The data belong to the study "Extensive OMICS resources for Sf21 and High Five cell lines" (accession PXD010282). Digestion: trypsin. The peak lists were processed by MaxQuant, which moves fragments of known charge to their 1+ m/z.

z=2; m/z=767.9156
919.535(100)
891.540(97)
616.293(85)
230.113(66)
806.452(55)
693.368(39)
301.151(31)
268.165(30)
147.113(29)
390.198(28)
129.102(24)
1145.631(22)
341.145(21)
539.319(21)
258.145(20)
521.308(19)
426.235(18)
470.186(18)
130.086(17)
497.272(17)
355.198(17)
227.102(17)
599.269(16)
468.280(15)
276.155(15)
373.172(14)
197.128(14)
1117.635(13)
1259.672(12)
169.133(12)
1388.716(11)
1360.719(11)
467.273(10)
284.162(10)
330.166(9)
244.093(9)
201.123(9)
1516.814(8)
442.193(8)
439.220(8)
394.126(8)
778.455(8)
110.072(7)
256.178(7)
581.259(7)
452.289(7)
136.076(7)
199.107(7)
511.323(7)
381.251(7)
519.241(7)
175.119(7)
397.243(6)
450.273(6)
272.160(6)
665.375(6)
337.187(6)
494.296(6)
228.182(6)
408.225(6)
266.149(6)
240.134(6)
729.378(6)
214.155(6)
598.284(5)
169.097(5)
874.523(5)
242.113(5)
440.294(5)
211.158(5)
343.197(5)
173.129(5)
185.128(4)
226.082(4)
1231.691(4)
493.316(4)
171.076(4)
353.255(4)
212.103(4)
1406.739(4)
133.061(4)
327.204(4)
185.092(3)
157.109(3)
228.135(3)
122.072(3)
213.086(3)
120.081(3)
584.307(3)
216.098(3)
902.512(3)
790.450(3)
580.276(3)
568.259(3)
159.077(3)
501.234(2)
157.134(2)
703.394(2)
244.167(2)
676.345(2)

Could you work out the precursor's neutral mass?
Mass (neutral) 1533.817 Da, computed as (m/z − 1.00728) × 2.

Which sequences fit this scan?
RVPNPELIPENEK
Reliability: 99%

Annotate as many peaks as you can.
919.535 -> b8 | 891.540 -> a8 | 616.293 -> y5 | 806.452 -> b7 | 693.368 -> b6 | 147.113 -> y1 | 390.198 -> y3 | 129.102 -> y1-H2O | 1145.631 -> b10 | 341.145 -> int(NPE) | 258.145 -> y2-H2O | 470.186 -> int(PENE) | 130.086 -> y1-NH3 | 227.102 -> int(PE) | 599.269 -> y5-NH3 | 276.155 -> y2 | 373.172 -> y3-NH3 | 197.128 -> int(VP) | 1117.635 -> a10 | 1259.672 -> b11 | 169.133 -> int(VP-CO) | 1388.716 -> b12 | 1360.719 -> y12-H2O | 467.273 -> b4 | 244.093 -> int(EN) | 778.455 -> a7 | 256.178 -> b2 | 199.107 -> int(PE-CO) | 519.241 -> y4 | 665.375 -> a6 | 228.182 -> a2 | 408.225 -> int(VPNP) | 729.378 -> y6 | 598.284 -> y5-H2O | 226.082 -> int(EN-H2O) | 212.103 -> int(PN) | 216.098 -> int(EN-CO) | 902.512 -> b8-NH3 | 501.234 -> y4-H2O | 676.345 -> b6-NH3

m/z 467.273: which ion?
Assignment for m/z 467.273: b4, i.e. the first 4 residues (RVPN), charge 1+.

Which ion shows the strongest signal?
The ion b8 gives the peak at m/z 919.535; it corresponds to the first 8 residues (RVPNPELI), charge 1+.

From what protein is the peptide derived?
BRCA1-associated RING domain protein 1-like (LOC118278879, A0A9R0ES10, Spodoptera frugiperda), residues 452 to 464 (not unique: other genes encoding it, 1).